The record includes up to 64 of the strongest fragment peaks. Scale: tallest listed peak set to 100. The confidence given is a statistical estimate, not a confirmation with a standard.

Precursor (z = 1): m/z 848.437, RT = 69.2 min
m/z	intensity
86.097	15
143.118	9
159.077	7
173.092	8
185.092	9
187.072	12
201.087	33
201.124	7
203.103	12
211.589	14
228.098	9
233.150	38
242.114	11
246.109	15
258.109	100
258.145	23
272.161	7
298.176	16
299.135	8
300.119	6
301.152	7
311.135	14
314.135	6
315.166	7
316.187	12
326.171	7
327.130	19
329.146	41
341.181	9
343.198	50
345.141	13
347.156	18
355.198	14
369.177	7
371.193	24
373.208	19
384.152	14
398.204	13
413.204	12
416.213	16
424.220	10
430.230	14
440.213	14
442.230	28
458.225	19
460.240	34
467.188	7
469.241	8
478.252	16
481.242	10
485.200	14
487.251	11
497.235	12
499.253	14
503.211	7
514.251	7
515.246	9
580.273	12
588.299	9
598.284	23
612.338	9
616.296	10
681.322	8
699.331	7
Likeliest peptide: AEGLSGTTL
Confidence: 99%
Formula: C35H61N9O15; Calculated mass: 847.4287 Da; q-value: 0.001; Protein match: Prenylated Rab acceptor protein 1 (RABAC1, Q9UI14); Residues: 13-21; Organism: Homo sapiens; Neutral mass: 847.430 Da
Peaks accounted for: 86.097 immonium L/I | 173.092 a2 | 201.087 b2 | 228.098 int SGT-H2O | 233.150 y2 | 246.109 int SGT | 258.109 b3 | 258.145 int GLS | 315.166 int GLSG | 316.187 y3-H2O | 343.198 a4 | 347.156 int SGTT | 371.193 b4 | 373.208 y4-H2O | 430.230 a5 | 440.213 b5-H2O | 458.225 b5 | 460.240 y5-H2O | 478.252 y5 | 487.251 a6 | 497.235 b6-H2O | 515.246 b6 | 588.299 a7 | 598.284 b7-H2O | 616.296 b7 | 699.331 b8-H2O

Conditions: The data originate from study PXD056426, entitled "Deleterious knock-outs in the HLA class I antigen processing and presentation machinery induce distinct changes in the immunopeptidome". Organism: Homo sapiens. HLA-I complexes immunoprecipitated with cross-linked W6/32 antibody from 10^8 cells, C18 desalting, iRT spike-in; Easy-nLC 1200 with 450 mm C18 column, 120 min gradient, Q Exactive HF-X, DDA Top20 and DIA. Experimental condition: strain: HAP1; material: cultured cells; extract: HLA class I immunopeptides (W6/32 immunoprecipitation). The peptides were not produced by a protease digestion step. Tandem mass spectra were obtained by HCD.